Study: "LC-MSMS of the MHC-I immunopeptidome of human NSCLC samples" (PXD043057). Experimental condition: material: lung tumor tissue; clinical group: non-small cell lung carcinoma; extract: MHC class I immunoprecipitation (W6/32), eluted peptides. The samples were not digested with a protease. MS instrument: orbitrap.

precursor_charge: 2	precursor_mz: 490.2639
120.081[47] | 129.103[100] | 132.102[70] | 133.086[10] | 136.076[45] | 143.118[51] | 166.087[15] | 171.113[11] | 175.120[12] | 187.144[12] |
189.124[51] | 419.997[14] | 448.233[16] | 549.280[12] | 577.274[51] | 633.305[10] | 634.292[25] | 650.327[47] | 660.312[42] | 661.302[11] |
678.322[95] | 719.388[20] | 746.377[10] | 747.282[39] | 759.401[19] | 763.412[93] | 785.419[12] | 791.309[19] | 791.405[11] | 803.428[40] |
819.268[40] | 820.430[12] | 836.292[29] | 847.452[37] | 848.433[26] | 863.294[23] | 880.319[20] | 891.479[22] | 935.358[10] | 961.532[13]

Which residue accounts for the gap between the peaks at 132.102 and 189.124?
The separation is 57.022, consistent with glycine (G) at residue mass 57.021.

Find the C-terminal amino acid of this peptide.
The residue is leucine or isoleucine (L/I).

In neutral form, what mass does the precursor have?
It comes to 978.513 Da, via (m/z − 1.00728) × 2.

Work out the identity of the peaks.
* 678.322 = b5
* 763.412 = a6
* 132.102 = y1
* 577.274 = b4
* 189.124 = y2
* 650.327 = a5
* 136.076 = Imm-Y
* 660.312 = b5-H2O
* 848.433 = b7
* 448.233 = b3
* 549.280 = a4
* 820.430 = a7
* 171.113 = y2-H2O
* 791.405 = b6
* 661.302 = b5-NH3

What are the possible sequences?
RQYETIGL
Estimated probability: 0.99

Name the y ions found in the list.
y1 and y2.

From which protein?
Proteasome activator complex subunit 4 (PSME4, Q14997), residues 1085 to 1092.